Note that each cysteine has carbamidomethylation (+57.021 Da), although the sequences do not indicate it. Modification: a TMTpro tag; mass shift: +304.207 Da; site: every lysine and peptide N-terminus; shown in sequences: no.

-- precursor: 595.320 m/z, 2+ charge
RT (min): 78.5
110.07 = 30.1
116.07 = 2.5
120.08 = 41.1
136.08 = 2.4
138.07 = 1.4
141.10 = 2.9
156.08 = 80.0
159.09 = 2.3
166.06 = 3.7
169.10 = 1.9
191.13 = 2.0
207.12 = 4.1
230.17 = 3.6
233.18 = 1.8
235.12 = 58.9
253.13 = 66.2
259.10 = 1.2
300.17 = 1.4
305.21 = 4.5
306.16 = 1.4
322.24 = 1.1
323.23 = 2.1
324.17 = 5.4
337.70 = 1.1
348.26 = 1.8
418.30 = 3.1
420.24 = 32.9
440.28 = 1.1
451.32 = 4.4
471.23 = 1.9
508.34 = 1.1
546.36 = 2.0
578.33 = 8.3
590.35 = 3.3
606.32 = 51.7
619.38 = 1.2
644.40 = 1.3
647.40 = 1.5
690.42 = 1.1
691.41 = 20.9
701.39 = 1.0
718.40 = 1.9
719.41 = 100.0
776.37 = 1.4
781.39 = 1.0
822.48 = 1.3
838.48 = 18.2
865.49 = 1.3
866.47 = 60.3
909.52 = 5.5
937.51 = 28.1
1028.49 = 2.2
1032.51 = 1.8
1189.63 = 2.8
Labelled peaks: b3+ 719.41, y1+ 156.08, y2+ 253.13, b4+ 866.47, y2-H2O+ 235.12, b2+ 606.32, immonium F 120.08, b1+ 420.24, immonium H 110.07, b5+ 937.51, a3+ 691.41, a4+ 838.48, a2+ 578.33, a5+ 909.52, y3+ 324.17, cleaved tag 305.21, int AP-CO 141.10, precursor+ 1189.63, immonium W 159.09, int AP 169.10, y4+ 471.23, y3-H2O+ 306.16, y1-H2O+ 138.07, int WL 300.17, b3-H2O+ 701.39
Sequence: DWLFAPH (prob. 99%)
PTMs: only the fixed ones | Elemental formula: C52[13C]7H81N11[15N]2O13 | Monoisotopic mass: 1188.6252 Da | Intensity explained: 91% | Bond coverage: 6 of 6 | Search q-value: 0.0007 | Organism: Rattus norvegicus | Precursor neutral mass: 1188.625 Da | Cleavage: one end was not made by the enzyme | Residues whose order the peaks leave open: none

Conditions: The sample was taken from Rattus norvegicus. Sample details: material: hippocampus; time: aged (70 weeks old at start); tmt mix: ethanol gavage and water gavage rats; fraction: 8. Protease: trypsin. Instrument of acquisition: Q Exactive HF.